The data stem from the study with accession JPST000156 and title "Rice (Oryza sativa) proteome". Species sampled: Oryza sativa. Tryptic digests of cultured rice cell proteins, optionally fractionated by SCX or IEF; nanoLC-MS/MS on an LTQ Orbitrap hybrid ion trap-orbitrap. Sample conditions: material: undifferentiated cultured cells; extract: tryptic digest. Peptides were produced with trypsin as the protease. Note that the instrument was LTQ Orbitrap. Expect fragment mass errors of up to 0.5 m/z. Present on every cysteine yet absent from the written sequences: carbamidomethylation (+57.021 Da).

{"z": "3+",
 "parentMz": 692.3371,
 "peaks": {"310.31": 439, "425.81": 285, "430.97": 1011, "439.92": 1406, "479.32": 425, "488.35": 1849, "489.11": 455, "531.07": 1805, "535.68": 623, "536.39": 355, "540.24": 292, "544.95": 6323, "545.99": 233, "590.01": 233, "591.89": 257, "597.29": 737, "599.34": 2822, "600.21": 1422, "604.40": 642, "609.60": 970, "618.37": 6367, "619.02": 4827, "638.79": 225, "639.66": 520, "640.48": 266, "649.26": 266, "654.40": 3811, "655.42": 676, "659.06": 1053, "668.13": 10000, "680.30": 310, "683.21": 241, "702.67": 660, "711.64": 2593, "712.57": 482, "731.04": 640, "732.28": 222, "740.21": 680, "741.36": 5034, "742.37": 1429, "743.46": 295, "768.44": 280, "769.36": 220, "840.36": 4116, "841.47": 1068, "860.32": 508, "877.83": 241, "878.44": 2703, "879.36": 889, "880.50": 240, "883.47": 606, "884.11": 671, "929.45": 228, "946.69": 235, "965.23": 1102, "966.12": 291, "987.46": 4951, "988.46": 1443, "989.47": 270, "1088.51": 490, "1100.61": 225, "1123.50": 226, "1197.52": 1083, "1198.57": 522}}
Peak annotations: 668.13 = b12++, 618.37 = b11++, 544.95 = b10++, 741.36 = y7, 987.46 = y9, 840.36 = y8, 654.40 = y6, 599.34 = y11++, 878.44 = b8, 711.64 = b13++, 488.35 = b9++, 988.46 = y9 iso1, 742.37 = y7 iso1, 439.92 = b8++, 965.23 = b18++, 1197.52 = y11, 841.47 = y8 iso1, 659.06 = b12-H2O++, 609.60 = b11-H2O++, 879.36 = b8 iso1, 597.29 = y5, 655.42 = y6 iso1, 883.47 = b17++, 1198.57 = y11 iso1, 1088.51 = b10, 310.31 = y2, 540.24 = y4, 768.44 = b15++, 649.26 = b6, 1100.61 = y10
Peptide: GVHFHATQPLFVSGGDDYK
Certainty: almost certain
Modified residues: none
Calculated monoisotopic mass: 2073.9908 Da
Explained intensity: 76%
Bonds covered: 11 of 18
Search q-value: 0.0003